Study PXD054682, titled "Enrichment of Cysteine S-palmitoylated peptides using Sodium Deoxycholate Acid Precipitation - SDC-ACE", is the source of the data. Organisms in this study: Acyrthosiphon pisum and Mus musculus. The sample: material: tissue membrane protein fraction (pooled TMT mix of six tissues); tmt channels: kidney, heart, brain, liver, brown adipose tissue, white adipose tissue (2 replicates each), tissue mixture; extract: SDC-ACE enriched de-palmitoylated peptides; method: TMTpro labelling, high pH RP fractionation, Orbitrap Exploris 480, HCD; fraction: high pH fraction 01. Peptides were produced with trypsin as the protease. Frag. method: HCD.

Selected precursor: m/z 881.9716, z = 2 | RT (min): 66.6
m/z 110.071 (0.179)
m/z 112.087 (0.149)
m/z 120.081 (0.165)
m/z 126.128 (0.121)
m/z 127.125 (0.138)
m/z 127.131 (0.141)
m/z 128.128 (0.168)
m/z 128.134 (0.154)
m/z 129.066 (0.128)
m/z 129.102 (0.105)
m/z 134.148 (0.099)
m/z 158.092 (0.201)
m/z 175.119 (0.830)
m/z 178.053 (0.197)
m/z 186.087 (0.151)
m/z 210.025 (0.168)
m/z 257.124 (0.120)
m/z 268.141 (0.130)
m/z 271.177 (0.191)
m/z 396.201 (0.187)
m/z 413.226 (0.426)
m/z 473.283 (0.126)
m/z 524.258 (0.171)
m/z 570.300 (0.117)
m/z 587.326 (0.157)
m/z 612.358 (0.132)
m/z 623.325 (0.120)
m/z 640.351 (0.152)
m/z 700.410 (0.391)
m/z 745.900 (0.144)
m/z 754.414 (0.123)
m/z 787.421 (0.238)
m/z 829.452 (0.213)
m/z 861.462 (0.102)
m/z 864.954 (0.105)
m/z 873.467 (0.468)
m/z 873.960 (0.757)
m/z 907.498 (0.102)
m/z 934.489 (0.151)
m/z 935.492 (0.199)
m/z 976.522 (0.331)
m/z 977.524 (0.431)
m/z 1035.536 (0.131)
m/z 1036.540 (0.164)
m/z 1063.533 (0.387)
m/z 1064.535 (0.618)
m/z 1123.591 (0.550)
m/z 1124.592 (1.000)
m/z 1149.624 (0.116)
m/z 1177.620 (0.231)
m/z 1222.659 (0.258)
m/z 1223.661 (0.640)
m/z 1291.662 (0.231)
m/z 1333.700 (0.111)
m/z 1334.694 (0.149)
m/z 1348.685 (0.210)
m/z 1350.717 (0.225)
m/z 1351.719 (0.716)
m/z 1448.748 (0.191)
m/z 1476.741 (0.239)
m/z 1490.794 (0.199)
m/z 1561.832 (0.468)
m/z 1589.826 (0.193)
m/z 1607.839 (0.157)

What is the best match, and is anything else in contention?
AGQRQVFFELNGQLR, 0.99

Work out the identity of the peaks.
m/z 112.087: immonium R-NH3
m/z 120.081: immonium F
m/z 129.066: b2
m/z 158.092: y1-NH3
m/z 175.119: y1
m/z 257.124: b3
m/z 271.177: y2-NH3
m/z 396.201: b4-NH3
m/z 413.226: b4
m/z 473.283: y4
m/z 524.258: b5-NH3
m/z 570.300: y5-NH3
m/z 587.326: y5
m/z 612.358: a6
m/z 623.325: b6-NH3
m/z 640.351: b6
m/z 700.410: y6
m/z 787.421: b7
m/z 829.452: y7
m/z 934.489: b8
m/z 976.522: y8
m/z 1035.536: a9
m/z 1036.540: a9 M+1
m/z 1063.533: b9
m/z 1123.591: y9
m/z 1222.659: y10
m/z 1333.700: y11-NH3
m/z 1334.694: y11-NH3 M+1
m/z 1350.717: y11

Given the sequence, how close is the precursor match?
The mass error is +0.7 ppm, as the calculated m/z is 881.9710.

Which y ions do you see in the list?
y1, y4, y5, y6, y7, y8, y9, y10 and y11.

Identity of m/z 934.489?
What appears at m/z 934.489 is b8, namely the first 8 residues (AGQRQVFF), charge 1+.